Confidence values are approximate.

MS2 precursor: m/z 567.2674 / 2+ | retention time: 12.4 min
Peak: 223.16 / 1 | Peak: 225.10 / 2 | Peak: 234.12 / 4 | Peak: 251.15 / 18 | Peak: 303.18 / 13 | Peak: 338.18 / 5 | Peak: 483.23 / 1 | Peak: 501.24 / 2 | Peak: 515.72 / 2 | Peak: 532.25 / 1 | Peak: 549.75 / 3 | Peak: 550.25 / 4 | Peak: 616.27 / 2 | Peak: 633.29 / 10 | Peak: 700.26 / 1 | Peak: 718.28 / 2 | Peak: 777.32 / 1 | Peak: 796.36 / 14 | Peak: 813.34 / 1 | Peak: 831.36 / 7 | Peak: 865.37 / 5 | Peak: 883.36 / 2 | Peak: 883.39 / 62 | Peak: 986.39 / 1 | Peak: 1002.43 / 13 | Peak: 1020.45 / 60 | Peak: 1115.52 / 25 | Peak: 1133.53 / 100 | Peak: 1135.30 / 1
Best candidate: IHSYTNDQR
Confidence: firm
Elemental formula: C47H72N16O17
Theoretical neutral mass: 1132.5261 Da
Precursor mass error: -5.2 ppm
Share of listed intensity explained: 86%
Bonds covered: 6 of 8
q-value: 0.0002
Protein match: Glyceraldehyde-3-phosphate dehydrogenase (Amuc_1417, B2UKW7)
Protein's organism: Akkermansia muciniphila
Cleavage: one end was not made by the enzyme
Order not fixed by the main ion series: N6-D7, Q8-R9
What each peak is: 1133.53 [p]; 883.39 [y7]; 1020.45 [y8]; 251.15 [b2]; 796.36 [y6]; 1002.43 [y8-18]; 303.18 [y2]; 633.29 [y5]; 831.36 [b7]; 338.18 [b3]; 225.10 [int(HS)]; 501.24 [b4]; 616.27 [y5-17]; 532.25 [y4]; 223.16 [a2]; 483.23 [b4-18]

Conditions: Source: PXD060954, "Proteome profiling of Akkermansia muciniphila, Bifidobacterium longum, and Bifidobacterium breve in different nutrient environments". This one is from Akkermansia muciniphila ATCC BAA-835. The study asks how glycans shape growth and protein expression of Akkermansia muciniphila, Bifidobacterium breve and Bifidobacterium longum in monoculture and pairwise co-culture. Cultures were grown anaerobically for 24 h in BHI base medium alone or with glucose + N-acetylglucosamine, mucin or arabinoxylan, with three biological replicates each, and analysed by label-free proteomics. The sample: strain: ATCC BAA-835; treatment: monoculture; medium: BHI base medium; material: cell pellet; time: 24 h. Protease used: trypsin. Instrument = timsTOF Pro.